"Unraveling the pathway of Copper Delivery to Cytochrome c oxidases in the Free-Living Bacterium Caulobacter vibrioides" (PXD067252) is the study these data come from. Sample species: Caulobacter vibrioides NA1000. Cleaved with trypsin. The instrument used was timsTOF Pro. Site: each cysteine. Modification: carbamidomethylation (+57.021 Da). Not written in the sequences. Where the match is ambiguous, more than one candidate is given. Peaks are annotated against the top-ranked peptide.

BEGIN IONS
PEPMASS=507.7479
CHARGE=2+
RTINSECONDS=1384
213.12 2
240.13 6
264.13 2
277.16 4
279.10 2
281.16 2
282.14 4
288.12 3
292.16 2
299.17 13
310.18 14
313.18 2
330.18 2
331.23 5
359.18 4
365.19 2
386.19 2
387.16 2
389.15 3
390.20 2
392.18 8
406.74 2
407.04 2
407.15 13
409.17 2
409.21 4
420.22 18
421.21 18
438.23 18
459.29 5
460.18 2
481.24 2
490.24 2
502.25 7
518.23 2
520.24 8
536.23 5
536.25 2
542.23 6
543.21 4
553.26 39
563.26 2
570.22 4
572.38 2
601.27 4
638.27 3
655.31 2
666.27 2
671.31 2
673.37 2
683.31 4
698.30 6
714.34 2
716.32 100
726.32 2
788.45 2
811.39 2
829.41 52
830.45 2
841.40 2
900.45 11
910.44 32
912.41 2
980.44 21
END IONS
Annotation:
m/z 279.10: int YD
m/z 281.16: b(3)-H2O
m/z 282.14: b(3)-NH3
m/z 292.16: y(2)-H2O
m/z 299.17: b(3)
m/z 310.18: y(2)
m/z 407.15: int YDQ
m/z 420.22: y(3)-H2O
m/z 421.21: y(3)-NH3
m/z 438.23: y(3)
m/z 520.24: int LYDQ
m/z 536.23: y(4)-NH3
m/z 553.26: y(4)
m/z 570.22: int YDQY
m/z 716.32: y(5)
m/z 829.41: y(6)
m/z 900.45: y(7)
Candidate: NALYDQYK
Match confidence: secure
Modified residues: none
Chemical formula: C46H67N11O15
Theoretical neutral mass: 1013.4818 Da
Bonds covered: 6 of 7
Protein match: DNA polymerase I (polA, A0A0H3CCK5)
Residues: 90-97
Measured neutral mass: 1013.481 Da
Order not shown by the fragments: Y7-K8